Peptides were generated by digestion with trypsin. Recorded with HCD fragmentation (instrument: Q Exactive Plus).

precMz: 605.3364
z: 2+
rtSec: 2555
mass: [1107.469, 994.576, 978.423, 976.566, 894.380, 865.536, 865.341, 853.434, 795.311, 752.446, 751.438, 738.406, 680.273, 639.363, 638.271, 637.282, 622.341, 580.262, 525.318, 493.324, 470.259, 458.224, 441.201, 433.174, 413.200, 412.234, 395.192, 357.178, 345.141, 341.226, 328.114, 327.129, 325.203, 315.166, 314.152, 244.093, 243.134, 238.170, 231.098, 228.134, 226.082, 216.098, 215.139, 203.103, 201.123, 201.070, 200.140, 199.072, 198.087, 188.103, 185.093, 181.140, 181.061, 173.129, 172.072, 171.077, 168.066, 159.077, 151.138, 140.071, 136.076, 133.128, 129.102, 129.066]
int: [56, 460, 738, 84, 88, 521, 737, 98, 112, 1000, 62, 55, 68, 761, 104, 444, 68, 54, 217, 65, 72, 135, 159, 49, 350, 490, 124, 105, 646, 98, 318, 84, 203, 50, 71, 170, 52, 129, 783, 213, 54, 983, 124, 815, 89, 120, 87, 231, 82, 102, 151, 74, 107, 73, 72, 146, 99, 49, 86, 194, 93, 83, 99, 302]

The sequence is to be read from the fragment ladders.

With m/z 605.3364 and charge 2+, the precursor has a neutral mass of 1208.658 Da.

We read the y series from the C-terminus, starting from water plus a proton (19.018):
y1 151.138: +132.120 = K(+4.03)
y2 238.170: +87.032 = S
y3 325.203: +87.033 = S
y4 412.234: +87.031 = S
y5 525.318: +113.084 = L/I
y6 639.363: +114.045 = N
y7 752.446: +113.083 = L/I
y8 865.536: +113.090 = L/I
y9 994.576: +129.040 = E
Taking the last y ion from MH+ leaves 215.09 = a gap (could be N + T, or Q + S, in either order)

From a start of one proton (1.007), the b ions read from the N-terminal end:
b2 216.098: +215.091 = a gap (could be N + T, or Q + S, in either order)
b3 345.141: +129.043 = E
b4 458.224: +113.083 = L/I

So far the sequence reads <215.091>ELLNLSSSK[Label:2H(4)], with masses in place of the unread parts. L stands for leucine or isoleucine, which have the same mass.

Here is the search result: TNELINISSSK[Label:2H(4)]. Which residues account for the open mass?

The gap of 215.091 is TN, calculated 215.091.
The peptide's calculated mass is 1208.655 Da.

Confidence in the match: 99%
Assigned peaks: y1-H2O at 133.128, y1 at 151.138, int(IS-CO) at 173.129, a2 at 188.103, b2-H2O at 198.087, b2-NH3 at 199.072, int(IN-CO) at 200.140, int(IS) at 201.123, int(EL-CO) at 215.139, b2 at 216.098, int(NE-H2O) at 226.082, int(IN) at 228.134, y2 at 238.170, int(EL) at 243.134, int(NE) at 244.093, int(NIS) at 315.166, y3 at 325.203, b3-H2O at 327.129, b3-NH3 at 328.114, b3 at 345.141, int(NEL) at 357.178, y4 at 412.234, b4-NH3 at 441.201, b4 at 458.224, int(NELI) at 470.259, y5 at 525.318, y6-NH3 at 622.341, y6 at 639.363, y7 at 752.446, y8 at 865.536, y9-H2O at 976.566, y9 at 994.576